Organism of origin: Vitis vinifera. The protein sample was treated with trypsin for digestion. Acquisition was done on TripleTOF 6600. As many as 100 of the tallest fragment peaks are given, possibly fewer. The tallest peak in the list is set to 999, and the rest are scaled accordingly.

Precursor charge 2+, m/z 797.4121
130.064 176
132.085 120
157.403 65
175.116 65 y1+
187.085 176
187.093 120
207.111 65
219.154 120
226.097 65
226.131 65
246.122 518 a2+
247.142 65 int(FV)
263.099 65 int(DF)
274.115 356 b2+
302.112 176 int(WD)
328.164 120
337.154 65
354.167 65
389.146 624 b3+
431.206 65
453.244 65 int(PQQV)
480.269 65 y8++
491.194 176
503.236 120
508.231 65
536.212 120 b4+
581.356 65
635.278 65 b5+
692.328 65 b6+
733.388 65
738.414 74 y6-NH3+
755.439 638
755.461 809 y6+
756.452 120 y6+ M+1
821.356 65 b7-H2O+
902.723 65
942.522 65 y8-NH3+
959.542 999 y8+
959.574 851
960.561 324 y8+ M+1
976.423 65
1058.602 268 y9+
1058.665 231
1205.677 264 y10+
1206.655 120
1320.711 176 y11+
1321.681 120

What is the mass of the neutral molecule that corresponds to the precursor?
The calculation (m/z − 1.00728) × 2 returns 1592.810 Da.

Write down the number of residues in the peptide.
The peptide is 13 residues long.

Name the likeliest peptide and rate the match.
SWDFVGFPQQVKR
Probability correct: 99%

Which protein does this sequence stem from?
Cucumisin (VIT_13s0019g02490, F6HNS9), residues 117 to 129 (shared; other genes: 3).

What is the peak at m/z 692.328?
The identity of the m/z 692.328 peak is b6+: the first 6 residues (SWDFVG), charge 1+.

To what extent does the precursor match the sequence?
m/z calculated: 797.4123. Resulting error: -0.2 ppm.

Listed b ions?
b2, b3, b4, b5 and b6.